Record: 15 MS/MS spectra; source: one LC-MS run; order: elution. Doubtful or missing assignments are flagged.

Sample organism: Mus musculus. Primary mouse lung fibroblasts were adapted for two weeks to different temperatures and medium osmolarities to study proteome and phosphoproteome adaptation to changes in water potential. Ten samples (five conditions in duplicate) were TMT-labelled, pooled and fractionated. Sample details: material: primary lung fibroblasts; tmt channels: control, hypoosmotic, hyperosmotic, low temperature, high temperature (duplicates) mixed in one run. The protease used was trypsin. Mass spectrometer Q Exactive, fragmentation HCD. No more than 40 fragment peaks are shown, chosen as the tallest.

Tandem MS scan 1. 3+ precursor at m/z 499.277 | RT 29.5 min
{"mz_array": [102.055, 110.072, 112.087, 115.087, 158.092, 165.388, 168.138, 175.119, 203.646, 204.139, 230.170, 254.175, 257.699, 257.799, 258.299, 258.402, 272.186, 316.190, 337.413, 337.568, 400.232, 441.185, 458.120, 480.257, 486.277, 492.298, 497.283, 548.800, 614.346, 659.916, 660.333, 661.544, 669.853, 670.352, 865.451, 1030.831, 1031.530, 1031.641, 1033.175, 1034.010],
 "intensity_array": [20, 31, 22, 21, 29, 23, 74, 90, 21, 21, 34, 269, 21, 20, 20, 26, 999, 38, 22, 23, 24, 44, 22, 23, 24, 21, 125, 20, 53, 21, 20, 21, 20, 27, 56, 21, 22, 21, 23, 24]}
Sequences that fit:
* [TMT6plex]-SASRPAAEPPGAR [probable]
Assigned peaks: 497.283 is y5; 175.119 is y1; 865.451 is y9; 614.346 is b4-NH3; 316.190 is b4++; 230.170 is tag ion; 158.092 is y1-NH3; 400.232 is y4; 480.257 is y5-NH3; 112.087 is Imm-R-NH3; 548.800 is b9++; 102.055 is Imm-E

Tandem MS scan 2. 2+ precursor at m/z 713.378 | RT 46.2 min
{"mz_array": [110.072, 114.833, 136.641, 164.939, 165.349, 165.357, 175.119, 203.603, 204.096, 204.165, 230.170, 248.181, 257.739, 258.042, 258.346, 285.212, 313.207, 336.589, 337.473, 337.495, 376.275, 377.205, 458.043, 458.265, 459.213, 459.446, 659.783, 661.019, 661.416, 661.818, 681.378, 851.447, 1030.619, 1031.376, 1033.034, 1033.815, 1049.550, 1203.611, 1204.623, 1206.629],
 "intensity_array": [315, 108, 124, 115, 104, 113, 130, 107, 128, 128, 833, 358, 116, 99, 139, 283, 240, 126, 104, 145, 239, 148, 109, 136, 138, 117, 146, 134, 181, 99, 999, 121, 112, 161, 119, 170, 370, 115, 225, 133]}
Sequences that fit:
* [TMT6plex]-M[Oxidation]PTSQMEK[TMT6plex] [probable]
Assigned peaks: 681.378 is prec-CH4SO++; 230.170 is tag ion; 1049.550 is y7; 376.275 is y1; 377.205 is b1; 851.447 is y5

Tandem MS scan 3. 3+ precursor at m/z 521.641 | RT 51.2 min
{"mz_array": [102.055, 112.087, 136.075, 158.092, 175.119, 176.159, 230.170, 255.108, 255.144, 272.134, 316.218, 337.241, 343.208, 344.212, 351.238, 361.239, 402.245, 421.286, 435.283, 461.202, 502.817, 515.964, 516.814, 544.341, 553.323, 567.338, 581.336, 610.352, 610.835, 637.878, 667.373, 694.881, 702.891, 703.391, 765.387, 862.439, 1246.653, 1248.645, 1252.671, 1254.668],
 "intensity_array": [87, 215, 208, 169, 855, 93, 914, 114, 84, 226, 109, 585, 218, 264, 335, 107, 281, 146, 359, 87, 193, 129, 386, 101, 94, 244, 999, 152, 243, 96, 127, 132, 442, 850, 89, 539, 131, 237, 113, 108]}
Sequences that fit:
* [TMT6plex]-NK[TMT6plex]PAYEINR [secure]
Assigned peaks: 581.336 is b6++; 230.170 is tag ion; 175.119 is y1; 862.439 is y7; 516.814 is b5++; 435.283 is b4++; 351.238 is b2++; 402.245 is y3; 344.212 is b1; 272.134 is y2-NH3; 112.087 is Imm-R-NH3; 136.075 is Imm-Y; 158.092 is y1-NH3; 610.352 is y8++; 515.964 is prec-NH3+++; 316.218 is a1; 637.878 is b7++; 765.387 is y6; 461.202 is PAYE internal; 102.055 is Imm-E

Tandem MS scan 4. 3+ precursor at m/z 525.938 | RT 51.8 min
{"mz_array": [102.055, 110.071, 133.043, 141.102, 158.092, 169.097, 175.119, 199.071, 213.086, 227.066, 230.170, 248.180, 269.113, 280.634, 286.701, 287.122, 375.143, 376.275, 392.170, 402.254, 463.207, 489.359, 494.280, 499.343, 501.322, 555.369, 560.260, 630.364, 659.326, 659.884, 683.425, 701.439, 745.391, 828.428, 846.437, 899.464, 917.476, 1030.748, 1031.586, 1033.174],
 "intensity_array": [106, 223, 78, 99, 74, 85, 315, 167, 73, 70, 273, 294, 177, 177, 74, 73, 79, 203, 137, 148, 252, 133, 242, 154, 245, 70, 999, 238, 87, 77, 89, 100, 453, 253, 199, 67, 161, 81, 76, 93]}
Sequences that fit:
* [TMT6plex]-ATVEDTAVPAGC[Carbamidomethyl]R [secure]
Assigned peaks: 560.260 is y5; 745.391 is b5; 175.119 is y1; 230.170 is tag ion; 828.428 is b6-H2O; 463.207 is y4; 501.322 is b3; 630.364 is b4; 846.437 is b6; 280.634 is y5++; 917.476 is b7; 402.254 is b2; 392.170 is y3; 102.055 is Imm-E; 141.102 is PA-CO internal; 659.326 is y6; 169.097 is PA internal; 375.143 is y3-NH3; 133.043 is Imm-C(cam); 158.092 is y1-NH3; 899.464 is b7-H2O

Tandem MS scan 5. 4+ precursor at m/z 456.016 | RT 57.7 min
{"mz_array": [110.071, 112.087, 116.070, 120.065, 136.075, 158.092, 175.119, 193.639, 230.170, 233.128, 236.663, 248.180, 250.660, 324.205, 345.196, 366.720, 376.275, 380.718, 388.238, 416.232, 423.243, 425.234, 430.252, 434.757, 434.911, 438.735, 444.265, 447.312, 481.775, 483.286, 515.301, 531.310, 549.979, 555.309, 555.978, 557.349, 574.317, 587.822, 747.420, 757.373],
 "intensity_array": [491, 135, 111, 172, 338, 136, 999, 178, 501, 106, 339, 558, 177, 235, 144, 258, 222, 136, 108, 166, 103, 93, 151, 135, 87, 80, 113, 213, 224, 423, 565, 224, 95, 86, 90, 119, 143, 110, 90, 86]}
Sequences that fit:
* [TMT6plex]-RNPYVLSDK[TMT6plex]DR [secure]
Assigned peaks: 175.119 is y1; 230.170 is tag ion; 483.286 is b2-NH3; 136.075 is Imm-Y; 324.205 is y3++; 481.775 is y6++; 531.310 is y7++; 193.639 is b1++; 250.660 is b2++; 416.232 is y5-H2O++; 430.252 is b5++; 380.718 is b4++; 158.092 is y1-NH3; 112.087 is Imm-R-NH3; 587.822 is b8++; 425.234 is y5++

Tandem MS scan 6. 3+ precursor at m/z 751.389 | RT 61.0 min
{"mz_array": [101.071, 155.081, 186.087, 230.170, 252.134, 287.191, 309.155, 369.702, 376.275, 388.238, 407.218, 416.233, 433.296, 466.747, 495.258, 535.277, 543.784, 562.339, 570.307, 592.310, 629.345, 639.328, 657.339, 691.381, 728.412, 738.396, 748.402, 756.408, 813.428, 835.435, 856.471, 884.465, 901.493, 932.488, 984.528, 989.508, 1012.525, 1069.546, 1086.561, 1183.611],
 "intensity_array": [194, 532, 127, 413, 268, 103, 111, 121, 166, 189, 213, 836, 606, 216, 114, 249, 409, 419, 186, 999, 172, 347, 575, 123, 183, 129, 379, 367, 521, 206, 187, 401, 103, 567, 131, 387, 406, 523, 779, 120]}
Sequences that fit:
* [TMT6plex]-GEPGSVGAQGPPGPSGEEGK[TMT6plex] [secure]
Assigned peaks: 592.310 is y10++; 416.233 is b2; 1086.561 is y9; 433.296 is y2; 657.339 is b5; 932.488 is y7; 155.081 is PG internal; 1069.546 is b10; 813.428 is b7; 562.339 is y3; 230.170 is tag ion; 543.784 is y9++; 1012.525 is b9; 884.465 is b8; 989.508 is y8; 748.402 is y5; 756.408 is b6; 639.328 is b5-H2O; 252.134 is GPP internal; 466.747 is y7++; 835.435 is y6; 101.071 is Imm-Q; 388.238 is a2; 856.471 is a8; 570.307 is b4; 728.412 is a6; 629.345 is a5; 376.275 is y1; 984.528 is a9; 738.396 is b6-H2O; 186.087 is QG internal; 691.381 is y4; 1183.611 is y10; 495.258 is y8++; 309.155 is GPPG internal; 287.191 is b1

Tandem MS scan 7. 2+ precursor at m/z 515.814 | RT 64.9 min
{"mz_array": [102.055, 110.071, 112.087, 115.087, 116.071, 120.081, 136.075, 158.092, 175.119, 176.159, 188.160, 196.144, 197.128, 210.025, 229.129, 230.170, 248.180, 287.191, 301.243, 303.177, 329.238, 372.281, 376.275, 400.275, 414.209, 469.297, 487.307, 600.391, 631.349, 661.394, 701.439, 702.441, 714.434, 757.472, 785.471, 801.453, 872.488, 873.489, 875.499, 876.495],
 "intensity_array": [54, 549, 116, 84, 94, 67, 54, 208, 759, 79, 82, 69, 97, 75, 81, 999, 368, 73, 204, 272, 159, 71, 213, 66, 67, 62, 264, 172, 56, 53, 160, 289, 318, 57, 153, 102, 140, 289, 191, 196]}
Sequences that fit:
* [TMT6plex]-GLSLNAAR [secure]
Assigned peaks: 230.170 is tag ion; 175.119 is y1; 714.434 is b5; 487.307 is b3; 158.092 is y1-NH3; 600.391 is b4; 785.471 is b6; 112.087 is Imm-R-NH3; 229.129 is y2-NH3; 287.191 is b1; 372.281 is a2; 414.209 is y4-NH3; 400.275 is b2; 469.297 is b3-H2O; 757.472 is a6; 631.349 is y6

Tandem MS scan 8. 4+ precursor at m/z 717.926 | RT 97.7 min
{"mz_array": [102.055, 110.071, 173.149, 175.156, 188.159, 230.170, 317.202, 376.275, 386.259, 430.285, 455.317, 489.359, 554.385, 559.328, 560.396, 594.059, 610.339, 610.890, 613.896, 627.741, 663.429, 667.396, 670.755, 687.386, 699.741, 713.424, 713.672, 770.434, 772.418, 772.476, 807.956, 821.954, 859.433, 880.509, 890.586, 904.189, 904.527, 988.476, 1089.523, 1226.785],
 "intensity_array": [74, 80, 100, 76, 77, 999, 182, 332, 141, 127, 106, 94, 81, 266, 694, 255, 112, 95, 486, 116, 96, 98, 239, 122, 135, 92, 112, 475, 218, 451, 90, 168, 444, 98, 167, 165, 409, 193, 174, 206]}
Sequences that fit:
* [TMT6plex]-SLEQGDETPK[TMT6plex]VPK[TMT6plex]PDALK[TMT6plex] [secure]
Assigned peaks: 230.170 is tag ion; 560.396 is y3; 613.896 is y7++; 770.434 is b15+++; 772.476 is y5; 859.433 is b6; 376.275 is y1; 559.328 is b3; 594.059 is y10+++; 670.755 is y12+++; 772.418 is b10++; 1226.785 is y7; 988.476 is b7; 317.202 is b1; 1089.523 is b8; 821.954 is b11++; 890.586 is y10++; 699.741 is b13+++; 430.285 is b2; 687.386 is b4; 627.741 is y11+++; 713.672 is prec-NH3++++; 455.317 is PK[TMT6plex] internal; 667.396 is PK[TMT6plex]PD internal; 663.429 is y8++; 489.359 is y2; 713.424 is prec-H2O++++; 554.385 is PK[TMT6plex]V internal; 102.055 is Imm-E

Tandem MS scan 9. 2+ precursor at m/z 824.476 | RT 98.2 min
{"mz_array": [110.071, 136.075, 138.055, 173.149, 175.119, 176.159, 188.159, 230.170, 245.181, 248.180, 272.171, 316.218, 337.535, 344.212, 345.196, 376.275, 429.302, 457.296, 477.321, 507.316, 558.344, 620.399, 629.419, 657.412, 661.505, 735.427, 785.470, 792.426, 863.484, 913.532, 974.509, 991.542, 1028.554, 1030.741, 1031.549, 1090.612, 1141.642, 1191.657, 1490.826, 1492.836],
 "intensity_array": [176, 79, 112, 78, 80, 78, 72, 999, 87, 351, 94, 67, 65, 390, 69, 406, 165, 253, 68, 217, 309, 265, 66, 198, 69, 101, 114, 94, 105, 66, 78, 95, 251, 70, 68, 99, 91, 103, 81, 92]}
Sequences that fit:
* [TMT6plex]-NLTVQQDIMK[TMT6plex] [secure]
Assigned peaks: 230.170 is tag ion; 376.275 is y1; 344.212 is b1; 558.344 is b3; 620.399 is y3; 457.296 is b2; 1028.554 is b7; 507.316 is y2; 657.412 is b4; 429.302 is a2; 785.470 is b5; 863.484 is y5; 1191.657 is y8; 735.427 is y4; 1090.612 is y7; 991.542 is y6; 1141.642 is b8; 974.509 is y6-NH3; 316.218 is a1; 629.419 is a4; 913.532 is b6

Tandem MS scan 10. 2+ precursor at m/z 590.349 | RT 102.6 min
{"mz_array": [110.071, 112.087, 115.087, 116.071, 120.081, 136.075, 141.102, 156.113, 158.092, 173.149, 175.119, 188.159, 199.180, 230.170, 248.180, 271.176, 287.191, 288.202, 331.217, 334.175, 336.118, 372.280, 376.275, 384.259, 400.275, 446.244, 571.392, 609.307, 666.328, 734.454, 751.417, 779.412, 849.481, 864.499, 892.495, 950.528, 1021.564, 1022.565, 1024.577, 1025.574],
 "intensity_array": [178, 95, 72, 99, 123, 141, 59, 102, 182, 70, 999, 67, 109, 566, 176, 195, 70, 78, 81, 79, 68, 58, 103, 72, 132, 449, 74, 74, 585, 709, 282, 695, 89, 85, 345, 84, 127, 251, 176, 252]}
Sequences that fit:
* [TMT6plex]-TDYGLLIR [secure]
Assigned peaks: 175.119 is y1; 734.454 is y6; 779.412 is b5; 666.328 is b4; 230.170 is tag ion; 446.244 is b2; 892.495 is b6; 751.417 is a5; 271.176 is y2-NH3; 158.092 is y1-NH3; 136.075 is Imm-Y; 112.087 is Imm-R-NH3; 849.481 is y7; 864.499 is a6; 331.217 is b1; 334.175 is YGL internal; 288.202 is y2; 571.392 is y5; 609.307 is b3; 384.259 is y3-NH3; 336.118 is DYG internal

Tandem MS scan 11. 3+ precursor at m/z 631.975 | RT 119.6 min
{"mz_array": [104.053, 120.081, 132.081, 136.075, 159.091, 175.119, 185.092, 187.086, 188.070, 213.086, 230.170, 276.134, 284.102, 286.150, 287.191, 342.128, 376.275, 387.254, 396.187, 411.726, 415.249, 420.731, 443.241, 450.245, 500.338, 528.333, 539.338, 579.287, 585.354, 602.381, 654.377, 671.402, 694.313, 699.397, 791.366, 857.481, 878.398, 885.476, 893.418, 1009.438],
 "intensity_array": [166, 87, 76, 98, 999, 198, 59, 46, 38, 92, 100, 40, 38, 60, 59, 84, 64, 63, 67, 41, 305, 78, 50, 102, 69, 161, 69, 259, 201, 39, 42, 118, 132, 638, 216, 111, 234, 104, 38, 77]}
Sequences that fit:
* [TMT6plex]-GQLGNWMSPDEFQR [secure]
Assigned peaks: 159.091 is Imm-W; 699.397 is b5; 415.249 is b2; 579.287 is y4; 878.398 is y7; 791.366 is y6; 585.354 is b4; 175.119 is y1; 104.053 is Imm-M; 528.333 is b3; 694.313 is y5; 671.402 is a5; 857.481 is a6; 885.476 is b6; 450.245 is y3; 230.170 is tag ion; 213.086 is PD internal; 120.081 is Imm-F; 342.128 is PDE internal; 1009.438 is y8; 500.338 is a3; 396.187 is y6++; 387.254 is a2; 286.150 is y2-NH3; 287.191 is b1; 185.092 is SP internal; 276.134 is FQ internal

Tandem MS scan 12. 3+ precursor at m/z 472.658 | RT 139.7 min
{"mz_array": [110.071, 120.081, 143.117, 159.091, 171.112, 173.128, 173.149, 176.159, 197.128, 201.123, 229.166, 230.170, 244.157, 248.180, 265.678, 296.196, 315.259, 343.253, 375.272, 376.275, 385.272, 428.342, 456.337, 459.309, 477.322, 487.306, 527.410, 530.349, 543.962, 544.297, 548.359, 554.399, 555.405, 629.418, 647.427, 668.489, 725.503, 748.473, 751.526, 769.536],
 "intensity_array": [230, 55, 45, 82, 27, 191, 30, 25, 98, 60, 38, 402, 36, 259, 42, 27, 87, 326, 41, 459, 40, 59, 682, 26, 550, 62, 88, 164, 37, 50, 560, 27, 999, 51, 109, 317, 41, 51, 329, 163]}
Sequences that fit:
* [TMT6plex]-LLVITVATK[TMT6plex] [favoured]
* [TMT6plex]-LLVLTVATK[TMT6plex] [outside chance]
Mass alone cannot separate the I and L versions.
Assigned peaks, taking the likeliest candidate: 555.405 is b3; 456.337 is b2; 548.359 is y3; 477.322 is y2; 376.275 is y1; 230.170 is tag ion; 751.526 is b5-H2O; 343.253 is b1; 668.489 is b4; 173.128 is TV-CO internal; 530.349 is y3-H2O; 769.536 is b5; 647.427 is y4; 527.410 is a3; 315.259 is a1; 201.123 is TV internal; 428.342 is a2; 748.473 is y5; 629.418 is y4-H2O; 143.117 is VA-CO internal; 265.678 is y3-H2O++; 171.112 is VA internal; 459.309 is y2-H2O

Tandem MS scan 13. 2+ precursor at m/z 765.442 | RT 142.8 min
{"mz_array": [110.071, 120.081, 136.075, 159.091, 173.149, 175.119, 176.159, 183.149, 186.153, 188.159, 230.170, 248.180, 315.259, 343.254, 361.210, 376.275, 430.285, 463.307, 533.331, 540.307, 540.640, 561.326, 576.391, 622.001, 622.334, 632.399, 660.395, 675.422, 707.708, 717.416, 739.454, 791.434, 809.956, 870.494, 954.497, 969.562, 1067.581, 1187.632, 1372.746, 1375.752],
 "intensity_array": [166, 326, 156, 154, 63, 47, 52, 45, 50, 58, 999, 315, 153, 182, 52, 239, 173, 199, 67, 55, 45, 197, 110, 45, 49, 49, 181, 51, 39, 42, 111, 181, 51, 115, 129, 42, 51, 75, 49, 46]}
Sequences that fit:
* [TMT6plex]-LSMVMYLSK[TMT6plex] [secure]
Assigned peaks: 230.170 is tag ion; 376.275 is y1; 463.307 is y2; 561.326 is b3; 343.254 is b1; 791.434 is b5; 660.395 is b4; 430.285 is b2; 136.075 is Imm-Y; 315.259 is a1; 954.497 is b6; 870.494 is y5; 739.454 is y4; 576.391 is y3; 1187.632 is y8; 533.331 is a3; 1067.581 is b7; 632.399 is a4; 969.562 is y6

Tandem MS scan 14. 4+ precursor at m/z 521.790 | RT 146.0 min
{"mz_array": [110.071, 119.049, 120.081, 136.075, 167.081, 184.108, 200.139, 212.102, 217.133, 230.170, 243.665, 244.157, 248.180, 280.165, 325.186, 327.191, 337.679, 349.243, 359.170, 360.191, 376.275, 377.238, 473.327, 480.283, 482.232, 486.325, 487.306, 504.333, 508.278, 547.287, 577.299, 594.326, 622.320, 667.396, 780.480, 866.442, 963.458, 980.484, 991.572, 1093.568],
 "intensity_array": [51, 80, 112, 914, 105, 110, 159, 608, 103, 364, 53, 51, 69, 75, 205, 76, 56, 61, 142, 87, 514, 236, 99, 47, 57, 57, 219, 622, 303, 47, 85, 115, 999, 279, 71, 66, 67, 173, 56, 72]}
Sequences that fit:
* [TMT6plex]-FMNPFNLPNLYQK[TMT6plex] [secure]
Assigned peaks: 622.320 is b3; 136.075 is Imm-Y; 504.333 is y2; 212.102 is NP internal; 376.275 is y1; 230.170 is tag ion; 508.278 is b2; 667.396 is y3; 377.238 is b1; 487.306 is y2-NH3; 325.186 is NLP internal; 980.484 is b6; 359.170 is NPF internal; 594.326 is a3; 120.081 is Imm-F; 184.108 is NP-CO internal; 1093.568 is b7; 780.480 is y4; 963.458 is b6-NH3; 866.442 is b5; 349.243 is a1; 486.325 is y2-H2O; 991.572 is y6; 244.157 is y2-NH3++; 480.283 is a2

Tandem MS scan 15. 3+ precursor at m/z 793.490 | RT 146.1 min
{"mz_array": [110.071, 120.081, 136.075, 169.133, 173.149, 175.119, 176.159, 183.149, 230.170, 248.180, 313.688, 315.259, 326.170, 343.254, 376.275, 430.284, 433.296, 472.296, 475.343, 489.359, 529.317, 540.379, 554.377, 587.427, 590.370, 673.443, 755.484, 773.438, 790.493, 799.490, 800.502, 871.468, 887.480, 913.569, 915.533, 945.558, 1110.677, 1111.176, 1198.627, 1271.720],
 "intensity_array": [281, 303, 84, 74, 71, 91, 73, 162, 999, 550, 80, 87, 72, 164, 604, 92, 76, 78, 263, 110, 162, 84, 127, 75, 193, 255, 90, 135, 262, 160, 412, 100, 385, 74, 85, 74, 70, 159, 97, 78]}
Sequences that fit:
* [TMT6plex]-K[TMT6plex]YK[TMT6plex]PLFDYFIK[TMT6plex] [secure]
Assigned peaks: 230.170 is tag ion; 376.275 is y1; 120.081 is Imm-F; 790.493 is b7++; 799.490 is y4; 554.377 is b3++; 489.359 is y2; 136.075 is Imm-Y; 1271.720 is y8; 587.427 is b1; 945.558 is b9++